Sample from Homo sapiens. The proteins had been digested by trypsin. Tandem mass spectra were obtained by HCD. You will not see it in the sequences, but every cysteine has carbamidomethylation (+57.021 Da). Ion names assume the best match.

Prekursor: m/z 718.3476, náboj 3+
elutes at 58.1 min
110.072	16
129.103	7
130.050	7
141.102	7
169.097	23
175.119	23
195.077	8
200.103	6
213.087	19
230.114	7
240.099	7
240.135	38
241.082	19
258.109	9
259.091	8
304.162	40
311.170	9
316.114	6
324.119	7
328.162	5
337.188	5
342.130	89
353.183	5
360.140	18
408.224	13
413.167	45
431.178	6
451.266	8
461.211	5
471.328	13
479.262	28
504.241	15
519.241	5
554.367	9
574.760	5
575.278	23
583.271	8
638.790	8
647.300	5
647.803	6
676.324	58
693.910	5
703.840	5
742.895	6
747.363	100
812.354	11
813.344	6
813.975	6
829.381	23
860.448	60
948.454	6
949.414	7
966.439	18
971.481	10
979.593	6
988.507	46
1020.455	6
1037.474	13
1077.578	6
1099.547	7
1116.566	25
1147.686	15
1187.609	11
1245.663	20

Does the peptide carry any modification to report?
No, none to report.

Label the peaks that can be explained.
- y1 +R, 175.119
- y2 +E, 304.162
- y4 +AE, 504.241
- y5 +A, 575.278
- y6 +T, 676.324
- y7 +A, 747.363
- y8 +L, 860.448
- y9 +Q, 988.507
- y10 +Q, 1116.566
- y11 +A, 1187.609
- b2 +QE, 258.109
- b7, 829.381
- b8 +H, 966.439
- b9 +A, 1037.474
- b9++, 519.241
- b10++ +Q, 583.271
- b11++ +Q, 647.300
- b12++ +L, 703.840
- y9-NH3, 971.481
- y10-NH3, 1099.547
- b2-H2O, 240.099
- b2-NH3, 241.082
- b4-NH3, 413.167
- b7-NH3, 812.354
- b8-NH3, 949.414
- b9-NH3, 1020.455
- b10-NH3++, 574.760
- b11-NH3++, 638.790
- a2, 230.114
- int AQ, 200.103
- int EE, 259.091
- int AQQ, 328.162
- imm. H, 110.072
- b11++ M+1, 647.803

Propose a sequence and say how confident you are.
QEATRQDHAQQLATAAEER (0.99)